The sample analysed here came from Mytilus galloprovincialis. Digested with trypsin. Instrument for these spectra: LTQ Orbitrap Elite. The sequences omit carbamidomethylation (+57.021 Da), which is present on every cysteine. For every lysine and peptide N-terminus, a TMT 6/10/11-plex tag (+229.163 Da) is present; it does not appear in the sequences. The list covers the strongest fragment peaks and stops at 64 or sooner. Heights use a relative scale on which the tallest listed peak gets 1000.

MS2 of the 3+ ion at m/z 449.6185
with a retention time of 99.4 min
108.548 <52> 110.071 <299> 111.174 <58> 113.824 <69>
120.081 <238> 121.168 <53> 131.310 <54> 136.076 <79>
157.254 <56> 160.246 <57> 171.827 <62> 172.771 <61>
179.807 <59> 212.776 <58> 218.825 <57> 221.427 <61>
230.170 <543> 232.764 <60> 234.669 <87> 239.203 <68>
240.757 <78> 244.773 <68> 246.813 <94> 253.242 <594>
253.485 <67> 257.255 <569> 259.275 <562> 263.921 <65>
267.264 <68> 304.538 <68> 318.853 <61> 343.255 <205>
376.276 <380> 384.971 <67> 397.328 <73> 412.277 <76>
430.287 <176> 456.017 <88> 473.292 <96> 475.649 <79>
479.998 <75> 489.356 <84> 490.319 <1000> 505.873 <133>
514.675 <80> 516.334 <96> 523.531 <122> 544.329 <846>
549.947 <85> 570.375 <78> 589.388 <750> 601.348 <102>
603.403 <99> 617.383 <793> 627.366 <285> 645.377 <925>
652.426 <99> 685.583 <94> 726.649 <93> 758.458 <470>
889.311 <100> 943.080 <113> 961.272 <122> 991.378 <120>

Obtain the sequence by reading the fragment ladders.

The precursor has m/z 449.6185 and charge 3+, which gives a neutral mass of 1345.834 Da.

y series, reading in from the C-terminus, initial value water plus a proton (19.018):
y1 376.276: +357.258 = K(+229.16)
y2 490.319: +114.043 = N
y3 589.388: +99.069 = V
Taking the last y ion from MH+ leaves 757.45 = an unresolved gap

b series read N-terminus first; origin at a proton (1.007):
b1 343.255: +342.248 = L/I with the terminal +229.16
b2 430.287: +87.032 = S
b3 544.329: +114.042 = N
b4 645.377: +101.048 = T
b5 758.458: +113.081 = L/I
What is left from the last b ion to MH+ less water: 570.37 = an unresolved gap

The peptide LSNTIVNK is the match, with a theoretical mass of 1345.833 Da. These steps cannot tell L from I.

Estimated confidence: almost certain, 99%
Explained peaks: tag ion 230.170 | b1 343.255 | y1 376.276 | b2-H2O 412.277 | b2 430.287 | y2-NH3 473.292 | y2 490.319 | a3 516.334 | b3 544.329 | y3 589.388 | a4 617.383 | b4-H2O 627.366 | b4 645.377 | b5 758.458